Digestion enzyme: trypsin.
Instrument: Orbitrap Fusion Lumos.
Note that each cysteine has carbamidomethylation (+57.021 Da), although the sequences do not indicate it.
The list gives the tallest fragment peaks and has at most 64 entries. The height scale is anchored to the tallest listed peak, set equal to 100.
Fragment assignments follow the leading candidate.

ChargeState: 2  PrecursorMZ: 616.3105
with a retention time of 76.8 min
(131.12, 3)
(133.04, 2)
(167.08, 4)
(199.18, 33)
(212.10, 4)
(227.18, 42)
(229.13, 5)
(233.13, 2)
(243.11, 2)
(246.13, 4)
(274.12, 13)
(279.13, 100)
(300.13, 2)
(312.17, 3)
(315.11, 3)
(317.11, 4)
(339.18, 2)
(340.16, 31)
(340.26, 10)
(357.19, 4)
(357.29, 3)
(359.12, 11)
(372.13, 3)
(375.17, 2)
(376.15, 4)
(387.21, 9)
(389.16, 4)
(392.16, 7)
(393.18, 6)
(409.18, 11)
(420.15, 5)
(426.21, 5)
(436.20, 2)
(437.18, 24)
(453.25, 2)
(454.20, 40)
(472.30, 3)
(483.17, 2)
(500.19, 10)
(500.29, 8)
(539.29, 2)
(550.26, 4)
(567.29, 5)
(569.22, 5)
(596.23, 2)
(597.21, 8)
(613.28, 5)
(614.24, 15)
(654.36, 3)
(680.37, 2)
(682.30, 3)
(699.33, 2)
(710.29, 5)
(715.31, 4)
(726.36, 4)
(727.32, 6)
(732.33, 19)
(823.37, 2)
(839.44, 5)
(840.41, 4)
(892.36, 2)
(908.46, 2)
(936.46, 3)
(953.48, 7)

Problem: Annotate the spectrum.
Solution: y2 279.13; y3 393.18; y7 732.33; y8 892.36; b2 227.18; b3 340.26; b4 500.29; b6 654.36; b8 839.44; b9 953.48; y3-H2O 375.17; y3-NH3 376.15; y7-NH3 715.31; b9-NH3 936.46; a2 199.18; a4 472.30; NP internal 212.10; QN internal 243.11; IC-CO internal 246.13; IC internal 274.12; GQN internal 300.13; CPG internal 315.11; QNP internal 340.16; CPGG internal 372.13; IIC internal 387.21; PGGQN internal 454.20; immonium C(cam) 133.04

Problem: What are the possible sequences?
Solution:
1. IIICPGGQNPY - very strong